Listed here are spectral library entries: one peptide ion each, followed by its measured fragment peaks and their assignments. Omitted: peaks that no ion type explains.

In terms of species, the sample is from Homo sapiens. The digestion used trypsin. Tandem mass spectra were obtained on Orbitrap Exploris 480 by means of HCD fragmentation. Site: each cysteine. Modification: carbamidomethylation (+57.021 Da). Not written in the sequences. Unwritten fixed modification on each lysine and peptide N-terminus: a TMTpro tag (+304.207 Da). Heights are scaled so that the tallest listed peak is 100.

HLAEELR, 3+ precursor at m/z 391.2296
• 110.071 100 = imm H
• 112.087 5 = imm R-NH3
• 158.092 5 = y1-NH3
• 175.119 20 = y1
• 221.640 5 = b1++
• 288.203 9 = y2
• 305.214 50 = tag ion
• 414.278 5 = a1
• 442.273 11 = b1
• 527.361 5 = a2
• 555.358 7 = b2
• 617.325 10 = y5
Est. probability: 90%

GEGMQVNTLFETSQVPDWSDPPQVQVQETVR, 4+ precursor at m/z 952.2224
• 120.081 20 = imm F
• 159.092 30 = imm W
• 175.119 22 = y1
• 185.092 8 = PD-CO internal
• 198.087 20 = NT-H2O internal
• 213.087 34 = PD internal
• 216.098 25 = NT internal
• 226.119 14 = PQ internal
• 277.118 11 = FE internal
• 302.113 6 = DW internal
• 305.215 10 = tag ion
• 317.146 6 = TSQ internal
• 323.171 10 = PPQ internal
• 375.235 9 = y3
• 378.166 7 = FET internal
• 399.166 13 = PDW internal
• 422.240 7 = PPQV internal
• 486.198 8 = PDWS internal
• 491.279 9 = b2
• 504.279 6 = y4
• 548.300 26 = b3
• 592.325 14 = y10++
• 601.225 30 = PDWSD internal
• 632.337 22 = y5
• 640.852 81 = y11++
• 679.341 34 = b4
• 731.406 17 = y6
• 807.399 67 = b5
• 859.464 30 = y7
• 906.467 45 = b6
• 958.532 25 = y8
• 1020.510 18 = b7
• 1086.591 11 = y9
• 1103.547 12 = b8-H2O
• 1121.557 16 = b8
• 1183.643 36 = y10
• 1234.642 17 = b9
• 1280.697 100 = y11
• 1381.715 6 = b10
Est. probability: 99%

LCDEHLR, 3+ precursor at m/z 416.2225
• 110.071 100 = imm H
• 112.087 6 = imm R-NH3
• 158.092 10 = y1-NH3
• 175.119 92 = y1
• 213.134 39 = y3++
• 223.155 9 = HL-CO internal
• 249.098 27 = EH-H2O internal
• 251.150 12 = HL internal
• 267.108 13 = EH internal
• 268.650 24 = y4-H2O++
• 271.176 12 = y2-NH3
• 276.065 5 = CD internal
• 288.203 67 = y2
• 305.214 77 = tag ion
• 382.135 9 = DEH internal
• 390.303 31 = a1
• 408.235 13 = y3-NH3
• 418.298 73 = b1
• 425.262 52 = y3
• 536.294 22 = y4-H2O
• 542.166 5 = CDEH internal
• 554.304 33 = y4
• 578.328 9 = b2
• 669.331 30 = y5
• 693.356 24 = b3
• 811.353 4 = y6-H2O
• 812.335 6 = y6-NH3
• 822.399 6 = b4
• 829.361 41 = y6
Est. probability: 99%